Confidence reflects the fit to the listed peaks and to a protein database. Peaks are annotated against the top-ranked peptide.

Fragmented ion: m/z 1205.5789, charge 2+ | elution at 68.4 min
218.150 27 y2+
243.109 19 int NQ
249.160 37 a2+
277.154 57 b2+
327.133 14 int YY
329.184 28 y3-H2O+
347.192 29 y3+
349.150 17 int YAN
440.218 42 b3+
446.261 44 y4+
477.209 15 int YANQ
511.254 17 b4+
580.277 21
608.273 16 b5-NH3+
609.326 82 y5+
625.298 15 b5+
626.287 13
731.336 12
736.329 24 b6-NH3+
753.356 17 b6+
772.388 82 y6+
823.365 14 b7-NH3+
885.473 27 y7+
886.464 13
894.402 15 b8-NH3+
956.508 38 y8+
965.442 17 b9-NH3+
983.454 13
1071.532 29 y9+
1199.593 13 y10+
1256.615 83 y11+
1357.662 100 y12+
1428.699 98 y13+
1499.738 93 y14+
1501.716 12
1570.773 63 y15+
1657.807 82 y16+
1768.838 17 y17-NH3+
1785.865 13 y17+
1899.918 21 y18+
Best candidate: LYYANQSAAATGQDALYYVEAK (prob. 99%)
PTMs: none
Monoisotopic mass: 2409.1489 Da
Precursor error: -2.3 ppm
Bonds covered: 19 of 21
Protein match: Uncharacterized protein (PBR_1849, D8DUU6)
Organism: Segatella baroniae
Measured neutral mass: 2409.143 Da
Order taken from the database: L1-Y2, A21-K22

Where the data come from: Material from Segatella baroniae B14 was analysed. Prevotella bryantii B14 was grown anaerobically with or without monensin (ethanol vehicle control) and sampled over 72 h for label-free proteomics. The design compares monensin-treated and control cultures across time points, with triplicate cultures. Conditions of this sample: strain: B14; material: cells; medium: M2-B. Digested with trypsin. The peptide ions were fragmented by HCD; the mass spectrometer was Q Exactive HF.